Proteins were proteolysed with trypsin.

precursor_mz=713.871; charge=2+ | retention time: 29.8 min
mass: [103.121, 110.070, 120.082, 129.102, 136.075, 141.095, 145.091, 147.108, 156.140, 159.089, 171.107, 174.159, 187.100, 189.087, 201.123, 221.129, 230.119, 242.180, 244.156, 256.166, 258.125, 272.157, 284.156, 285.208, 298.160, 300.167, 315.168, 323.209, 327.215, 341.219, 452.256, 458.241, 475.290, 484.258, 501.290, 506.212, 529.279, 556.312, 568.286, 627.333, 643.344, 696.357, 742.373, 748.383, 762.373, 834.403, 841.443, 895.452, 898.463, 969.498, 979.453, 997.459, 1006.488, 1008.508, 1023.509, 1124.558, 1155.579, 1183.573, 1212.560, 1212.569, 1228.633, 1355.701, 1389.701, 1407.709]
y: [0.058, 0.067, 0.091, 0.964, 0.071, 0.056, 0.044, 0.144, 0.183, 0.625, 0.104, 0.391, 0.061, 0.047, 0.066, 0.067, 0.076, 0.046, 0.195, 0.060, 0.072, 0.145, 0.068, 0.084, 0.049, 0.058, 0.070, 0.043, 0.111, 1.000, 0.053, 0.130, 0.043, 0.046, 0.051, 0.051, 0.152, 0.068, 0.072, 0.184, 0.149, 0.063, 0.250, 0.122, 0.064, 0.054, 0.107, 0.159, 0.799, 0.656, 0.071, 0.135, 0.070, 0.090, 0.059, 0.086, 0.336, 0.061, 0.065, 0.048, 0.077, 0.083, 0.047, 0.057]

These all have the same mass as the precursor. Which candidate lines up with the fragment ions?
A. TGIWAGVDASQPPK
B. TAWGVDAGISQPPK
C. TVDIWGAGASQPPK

TGIWAGVDASQPPK (A).

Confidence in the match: very high
Interpreted peaks:
341.219	y3
556.312	y5
742.373	y7
841.443	y8
898.463	y9
969.498	y10
1155.579	y11
272.157	b3
458.241	b4
529.279	b5
1183.573	b12
129.102	y1-H2O
323.209	y3-H2O
452.256	y4-NH3
568.286	b6-H2O
258.125	int(WA)
159.089	immonium W